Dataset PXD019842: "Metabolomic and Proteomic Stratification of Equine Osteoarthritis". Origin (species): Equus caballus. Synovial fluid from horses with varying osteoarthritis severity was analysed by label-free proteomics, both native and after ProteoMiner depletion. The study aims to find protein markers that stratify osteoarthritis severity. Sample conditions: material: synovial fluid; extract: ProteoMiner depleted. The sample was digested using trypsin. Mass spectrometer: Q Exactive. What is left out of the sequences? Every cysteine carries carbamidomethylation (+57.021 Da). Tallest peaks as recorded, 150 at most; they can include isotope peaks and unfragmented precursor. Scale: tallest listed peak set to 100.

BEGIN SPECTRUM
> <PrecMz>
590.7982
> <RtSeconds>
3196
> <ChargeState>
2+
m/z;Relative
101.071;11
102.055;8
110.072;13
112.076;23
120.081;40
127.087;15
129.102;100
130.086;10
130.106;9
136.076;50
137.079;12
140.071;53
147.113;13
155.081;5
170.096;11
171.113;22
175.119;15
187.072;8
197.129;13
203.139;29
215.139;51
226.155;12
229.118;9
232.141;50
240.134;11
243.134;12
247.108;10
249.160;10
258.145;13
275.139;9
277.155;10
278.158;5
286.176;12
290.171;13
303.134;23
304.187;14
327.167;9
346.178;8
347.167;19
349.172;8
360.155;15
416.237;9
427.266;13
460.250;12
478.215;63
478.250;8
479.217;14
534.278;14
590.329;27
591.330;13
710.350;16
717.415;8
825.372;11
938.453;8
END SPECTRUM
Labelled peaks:
175.119  y1
232.141  y2
347.167  y3
460.250  y4
710.350  y6
825.372  y7
938.453  y8
243.134  b2
102.055  a1
215.139  a2
479.217  internal-LDSY
136.076  Y immonium
137.079  Y immonium isotope
Top candidate: ELLDSYIDGR
Confidence: high
PTMs: none
Molecular formula: C51H81N13O19
Theoretical neutral mass: 1179.5772 Da
Precursor error: +4.0 ppm
Explained intensity: 28%
Cleavages seen: 7 of 9
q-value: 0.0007
Order taken from the database: E1-L2, S5-Y6